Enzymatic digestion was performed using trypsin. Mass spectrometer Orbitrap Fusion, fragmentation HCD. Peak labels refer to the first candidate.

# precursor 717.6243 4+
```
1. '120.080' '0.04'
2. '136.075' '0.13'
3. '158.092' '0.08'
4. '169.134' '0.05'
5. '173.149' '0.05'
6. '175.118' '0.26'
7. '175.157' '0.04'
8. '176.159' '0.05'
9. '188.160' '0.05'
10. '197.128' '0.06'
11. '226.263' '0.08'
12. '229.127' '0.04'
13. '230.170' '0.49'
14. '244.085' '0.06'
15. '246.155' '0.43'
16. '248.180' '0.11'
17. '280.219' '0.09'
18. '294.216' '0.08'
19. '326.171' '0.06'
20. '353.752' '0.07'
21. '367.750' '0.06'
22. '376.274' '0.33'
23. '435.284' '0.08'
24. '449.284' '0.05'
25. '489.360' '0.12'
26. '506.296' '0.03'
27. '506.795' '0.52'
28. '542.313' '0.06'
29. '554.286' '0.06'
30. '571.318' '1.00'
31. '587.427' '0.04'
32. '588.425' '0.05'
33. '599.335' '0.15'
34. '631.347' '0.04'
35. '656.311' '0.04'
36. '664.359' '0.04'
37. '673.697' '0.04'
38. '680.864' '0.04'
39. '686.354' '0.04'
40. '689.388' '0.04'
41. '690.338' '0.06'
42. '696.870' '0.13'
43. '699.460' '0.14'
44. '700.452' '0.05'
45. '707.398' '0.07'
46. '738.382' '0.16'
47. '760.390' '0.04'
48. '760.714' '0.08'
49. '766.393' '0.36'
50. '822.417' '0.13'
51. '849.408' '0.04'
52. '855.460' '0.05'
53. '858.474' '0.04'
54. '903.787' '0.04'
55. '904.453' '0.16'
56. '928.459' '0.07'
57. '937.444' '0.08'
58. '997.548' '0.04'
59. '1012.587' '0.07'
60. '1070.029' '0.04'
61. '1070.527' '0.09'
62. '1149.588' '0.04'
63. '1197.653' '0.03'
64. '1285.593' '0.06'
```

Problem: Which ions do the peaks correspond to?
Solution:
y1 +R	175.118
y2 +A	246.155
y5 +PVE	571.318
y7 +YD	849.408
y10(2+) +GK[TMT6plex]E	696.870
y14(2+)	928.459
b1 +[TMT6plex]-K[TMT6plex]	587.427
b1(2+)	294.216
b2(2+) +F	367.750
b3(2+) +Y	449.284
b4 +D	1012.587
b4(2+)	506.795
b5(2+) +A	542.313
b6 +N	1197.653
b6(2+)	599.335
b7(2+) +Y	680.864
b8(2+) +D	738.382
b11(3+) +GK[TMT6plex]E	673.697
b13(3+) +YD	766.393
y1-NH3	158.092
y2-NH3	229.127
y5-NH3	554.286
int PV-CO	169.134
int PV	197.128
int PVE	326.171
immonium F	120.080
immonium Y	136.075
cleaved tag	230.170

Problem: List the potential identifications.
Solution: {"[TMT6plex]-K[TMT6plex]FYDANYDGK[TMT6plex]EYDPVEAR": "99%"}

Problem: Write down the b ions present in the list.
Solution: b1, b2, b3, b4, b5, b6, b7, b8, b11 and b13.

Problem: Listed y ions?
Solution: y1, y2, y5, y7, y10 and y14.